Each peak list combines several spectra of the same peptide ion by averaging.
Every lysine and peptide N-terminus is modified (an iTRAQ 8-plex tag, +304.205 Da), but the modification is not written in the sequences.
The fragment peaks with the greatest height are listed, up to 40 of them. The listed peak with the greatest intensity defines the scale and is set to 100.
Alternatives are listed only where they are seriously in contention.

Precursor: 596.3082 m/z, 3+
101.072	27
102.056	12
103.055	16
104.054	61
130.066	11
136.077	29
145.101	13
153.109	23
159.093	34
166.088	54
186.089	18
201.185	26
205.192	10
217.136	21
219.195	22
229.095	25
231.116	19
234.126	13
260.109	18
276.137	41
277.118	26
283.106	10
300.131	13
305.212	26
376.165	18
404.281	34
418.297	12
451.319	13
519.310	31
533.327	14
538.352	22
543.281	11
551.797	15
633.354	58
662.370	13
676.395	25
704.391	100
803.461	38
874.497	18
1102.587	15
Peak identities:
- 704.39: b_5+
- 104.05: immonium M
- 633.35: b_4+
- 166.09: y_1+
- 276.14: y_2-H2O+
- 803.46: b_6+
- 404.28: b_1+
- 519.31: b_2+
- 101.07: immonium Q
- 277.12: y_2-NH3+
- 305.21: cleaved tag
- 676.40: a_5+
- 229.10: internal-NN
- 186.09: internal-AN
- 874.50: b_7+
- 376.17: internal-NNF
- 260.11: internal-MQ
- 1102.59: b_9+
- 300.13: internal-ANN
Match: VDGGAVANNFLMQF (99%)
Mods: only the fixed ones | Calculated monoisotopic mass: 1785.9027 Da | From protein: Glycerol kinase (glpK, P0A6F3) | Taxon: Escherichia coli | Residues whose order the peaks leave open: F10-Q13

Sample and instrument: organism=Escherichia coli. Fragmentation used: HCD.